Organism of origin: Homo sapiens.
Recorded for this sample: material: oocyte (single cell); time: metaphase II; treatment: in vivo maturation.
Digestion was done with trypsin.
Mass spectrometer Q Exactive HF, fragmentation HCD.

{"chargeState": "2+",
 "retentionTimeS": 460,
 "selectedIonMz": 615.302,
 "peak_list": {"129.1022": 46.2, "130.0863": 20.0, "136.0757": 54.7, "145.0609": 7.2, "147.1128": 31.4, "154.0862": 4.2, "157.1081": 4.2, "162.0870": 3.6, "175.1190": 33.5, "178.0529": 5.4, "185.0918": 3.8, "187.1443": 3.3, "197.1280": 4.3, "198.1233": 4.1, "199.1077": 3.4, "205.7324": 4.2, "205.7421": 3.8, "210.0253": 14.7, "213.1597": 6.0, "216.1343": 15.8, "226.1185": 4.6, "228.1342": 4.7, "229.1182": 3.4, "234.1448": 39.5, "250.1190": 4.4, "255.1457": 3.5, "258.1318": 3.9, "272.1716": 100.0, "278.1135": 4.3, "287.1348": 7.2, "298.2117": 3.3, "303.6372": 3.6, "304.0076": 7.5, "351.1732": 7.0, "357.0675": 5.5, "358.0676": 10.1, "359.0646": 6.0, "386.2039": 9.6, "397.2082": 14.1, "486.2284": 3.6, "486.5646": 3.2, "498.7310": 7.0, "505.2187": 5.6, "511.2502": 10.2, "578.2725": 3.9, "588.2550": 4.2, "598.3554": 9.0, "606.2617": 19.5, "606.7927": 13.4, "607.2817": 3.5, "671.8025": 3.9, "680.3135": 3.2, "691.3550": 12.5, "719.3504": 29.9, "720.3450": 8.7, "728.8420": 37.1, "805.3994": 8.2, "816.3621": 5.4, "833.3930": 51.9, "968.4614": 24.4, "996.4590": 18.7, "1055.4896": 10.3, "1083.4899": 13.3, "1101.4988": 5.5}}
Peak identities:
147.1128: y1
234.1448: y2
397.2082: y3
511.2502: y4
505.2187: b4
606.2617: b5
303.6372: b5++
719.3504: b6
833.3930: b7
996.4590: b8
498.7310: b8++
1083.4899: b9
129.1022: y1-H2O
130.0863: y1-NH3
216.1343: y2-H2O
1055.4896: y9-H2O
588.2550: b5-H2O
351.1732: b6-H2O++
816.3621: b7-NH3
578.2725: a5
691.3550: a6
805.3994: a7
968.4614: a8
606.7927: prec-NH3++
228.1342: internal IN
250.1190: internal NY-CO
278.1135: internal NY
136.0757: immonium Y
ID: RSTC(+57.02)TINYSK
Match probability: 99%
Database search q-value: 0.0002
Protein: Alpha-aminoadipic semialdehyde dehydrogenase (ALDH7A1, P49419)
Residues: 519-528
Protein's organism: Homo sapiens